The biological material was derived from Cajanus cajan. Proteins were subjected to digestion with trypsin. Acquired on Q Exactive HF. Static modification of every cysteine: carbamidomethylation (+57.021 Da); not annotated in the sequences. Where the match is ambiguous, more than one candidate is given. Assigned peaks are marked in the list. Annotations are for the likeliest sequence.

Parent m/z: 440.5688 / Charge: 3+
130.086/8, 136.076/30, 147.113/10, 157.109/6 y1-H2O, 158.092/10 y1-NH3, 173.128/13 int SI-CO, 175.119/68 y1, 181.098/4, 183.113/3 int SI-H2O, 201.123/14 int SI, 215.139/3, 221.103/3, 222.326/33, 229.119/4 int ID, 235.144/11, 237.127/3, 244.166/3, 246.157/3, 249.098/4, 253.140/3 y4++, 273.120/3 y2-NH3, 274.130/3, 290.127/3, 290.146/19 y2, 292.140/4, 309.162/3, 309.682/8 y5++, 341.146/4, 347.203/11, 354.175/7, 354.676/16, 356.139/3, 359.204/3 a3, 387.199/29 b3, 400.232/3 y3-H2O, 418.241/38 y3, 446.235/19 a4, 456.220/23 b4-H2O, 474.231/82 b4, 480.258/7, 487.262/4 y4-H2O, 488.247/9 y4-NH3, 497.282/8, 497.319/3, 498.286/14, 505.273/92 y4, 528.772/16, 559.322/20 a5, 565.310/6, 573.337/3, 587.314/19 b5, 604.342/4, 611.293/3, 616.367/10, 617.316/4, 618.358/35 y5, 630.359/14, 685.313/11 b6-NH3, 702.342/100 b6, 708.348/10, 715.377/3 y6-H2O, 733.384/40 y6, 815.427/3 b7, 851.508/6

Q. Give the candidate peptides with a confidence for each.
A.
1) RTESIDLSKDR	0.99

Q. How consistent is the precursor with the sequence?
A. The error is +0.4 ppm relative to the theoretical m/z of 440.5686.

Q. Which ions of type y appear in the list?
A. y1, y2, y3, y4, y5 and y6.